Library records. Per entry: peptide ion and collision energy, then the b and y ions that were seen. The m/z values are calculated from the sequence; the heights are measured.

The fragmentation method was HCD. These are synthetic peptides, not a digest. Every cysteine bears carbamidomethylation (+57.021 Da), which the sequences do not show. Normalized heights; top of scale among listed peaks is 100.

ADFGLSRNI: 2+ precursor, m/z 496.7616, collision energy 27
132.10 (2) <y1+> / 187.07 (19) <b2+> / 246.14 (2) <y2+> / 301.68 (2) <y5++> / 334.14 (4) <b3+> / 391.16 (9) <b4+> / 402.25 (6) <y3+> / 403.73 (24) <y7++> /
489.28 (63) <y4+> / 504.25 (4) <b5+> / 602.36 (34) <y5+> / 659.38 (100) <y6+> / 747.38 (3) <b7+> / 806.45 (35) <y7+> / 861.42 (4) <b8+> / 921.48 (6) <y8+>

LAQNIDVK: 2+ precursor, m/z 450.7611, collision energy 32
147.11 (32) <y1+> / 185.13 (45) <b2+> / 246.18 (79) <y2+> / 313.19 (6) <b3+> / 358.70 (5) <y6++> / 361.21 (38) <y3+> / 394.22 (3) <y7++> / 427.23 (7) <b4+> /
474.29 (18) <y4+> / 540.31 (1) <b5+> / 588.34 (49) <y5+> / 655.34 (2) <b6+> / 716.39 (55) <y6+> / 787.43 (100) <y7+>

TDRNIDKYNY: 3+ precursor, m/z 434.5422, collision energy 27
182.08 (100) <y1+> / 217.08 (12) <b2+> / 296.12 (12) <y2+> / 300.66 (6) <b5++> / 358.17 (12) <b6++> / 373.18 (9) <b3+> / 408.20 (18) <y6++> / 422.22 (9) <b7++> /
459.19 (6) <y3+> / 487.23 (91) <b4+> / 503.75 (36) <b8++> / 543.27 (48) <y8++> / 560.77 (82) <b9++> / 587.28 (24) <y4+> / 600.31 (24) <b5+> / 600.79 (94) <y9++> /
702.31 (67) <y5+> / 715.34 (45) <b6+> / 843.43 (9) <b7+>

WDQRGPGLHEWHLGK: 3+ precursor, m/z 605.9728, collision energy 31
147.11 (46) <y1+> / 204.13 (100) <y2+> / 302.11 (7) <b2+> / 317.22 (57) <y3+> / 399.19 (2) <b7++> / 453.73 (57) <y7++> / 454.28 (13) <y4+> / 455.73 (4) <b8++> /
524.26 (39) <b9++> / 587.31 (7) <y10++> / 588.78 (52) <b10++> / 615.82 (4) <y11++> / 640.36 (37) <y5+> / 643.29 (9) <b5+> / 681.82 (28) <b11++> / 750.35 (76) <b12++> /
757.90 (26) <y13++> / 769.40 (50) <y6+> / 797.37 (17) <b7+> / 806.89 (33) <b13++> / 815.42 (43) <y14++> / 835.40 (24) <b14++> / 906.46 (20) <y7+> / 910.45 (52) <b8+> /
1047.51 (4) <b9+> / 1176.55 (11) <b10+> / 1362.63 (7) <b11+>

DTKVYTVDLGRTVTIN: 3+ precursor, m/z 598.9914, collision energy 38
133.06 (100) <y1+> / 217.08 (5) <b2+> / 246.14 (7) <y2+> / 345.18 (13) <b3+> / 444.25 (33) <b4+> / 607.31 (8) <b5+> / 624.83 (2) <b11++> / 675.36 (4) <b12++> /
708.36 (8) <b6+> / 724.89 (2) <b13++> / 760.43 (9) <y7+> / 775.41 (1) <b14++> / 807.42 (2) <b7+> / 873.52 (4) <y8+> / 922.45 (4) <b8+> / 988.54 (6) <y9+> /
1087.61 (1) <y10+> / 1188.66 (2) <y11+>

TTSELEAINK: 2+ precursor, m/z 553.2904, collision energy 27
147.11 (3) <y1+> / 203.10 (33) <b2+> / 261.16 (12) <y2+> / 374.24 (5) <y3+> / 419.18 (4) <b4+> / 445.28 (11) <y4+> / 452.24 (3) <y8++> / 502.77 (4) <y9++> /
532.26 (2) <b5+> / 574.32 (17) <y5+> / 687.40 (27) <y6+> / 732.34 (2) <b7+> / 816.45 (17) <y7+> / 903.48 (100) <y8+> / 1004.53 (6) <y9+>

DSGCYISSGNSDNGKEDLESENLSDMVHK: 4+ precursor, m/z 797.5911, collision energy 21
203.07 (10) <b2+> / 420.12 (19) <b4+> / 583.18 (14) <b5+> / 696.27 (19) <b6+> / 716.34 (10) <y6+> / 773.34 (14) <y21+++> / 802.36 (24) <y22+++> / 831.37 (100) <y23+++> /
869.06 (57) <y24+++> / 923.42 (48) <y25+++> / 976.76 (5) <y26+++> / 995.77 (19) <y27+++>

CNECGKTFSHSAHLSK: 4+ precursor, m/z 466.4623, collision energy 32
147.11 (81) <y1+> / 234.14 (100) <y2+> / 242.65 (7) <y4++> / 275.08 (36) <b2+> / 321.68 (9) <y6++> / 347.23 (35) <y3+> / 372.19 (8) <y10+++> / 390.21 (55) <y7++> /
404.12 (33) <b3+> / 433.73 (52) <y8++> / 433.90 (9) <y12+++> / 484.29 (34) <y4+> / 487.24 (36) <y13+++> / 507.26 (47) <y9++> / 530.26 (35) <y14+++> / 555.32 (44) <y5+> /
557.79 (88) <y10++> / 568.27 (27) <y15+++> / 642.36 (91) <y6+> / 650.34 (33) <y12++> / 690.28 (9) <b12++> / 730.36 (33) <y13++> / 758.81 (11) <b13++> / 779.42 (18) <y7+> /
866.45 (24) <y8+> / 1013.52 (7) <y9+>